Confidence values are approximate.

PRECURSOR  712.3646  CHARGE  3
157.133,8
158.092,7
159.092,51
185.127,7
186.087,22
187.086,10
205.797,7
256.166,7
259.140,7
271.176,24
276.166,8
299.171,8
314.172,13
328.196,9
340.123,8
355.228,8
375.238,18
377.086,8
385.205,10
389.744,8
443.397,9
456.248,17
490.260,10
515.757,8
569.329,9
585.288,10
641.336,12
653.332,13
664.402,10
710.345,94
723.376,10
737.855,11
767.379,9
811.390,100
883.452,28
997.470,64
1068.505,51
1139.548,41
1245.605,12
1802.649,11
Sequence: GGAIGDVLAEIAAWTGYDVTR, probability 0.99
Monoisotopic mass: 2134.0695 Da
Cleavages seen: 12 of 20
Residues whose order the peaks leave open: G1-A3, G5-E10, T20-R21
Annotated peaks: 811.390 (y7), 710.345 (y6), 997.470 (y8), 159.092 (immonium W), 1068.505 (y9), 1139.548 (y10), 883.452 (b10), 271.176 (a4), 186.087 (b3), 375.238 (y3), 314.172 (internal LAE), 653.332 (y5), 385.205 (internal IGDV), 490.260 (y4), 276.166 (y2), 299.171 (b4), 157.133 (internal AI-CO), 259.140 (y2-NH3), 158.092 (a3), 185.127 (internal AI), 256.166 (internal IAA)

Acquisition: The study's record names Anaerostipes caccae and Pseudoramibacter alactolyticus. Experimental condition: material: cells; time: mid-exponential phase. Proteolysis was carried out with trypsin. Acquired on Q Exactive with HCD.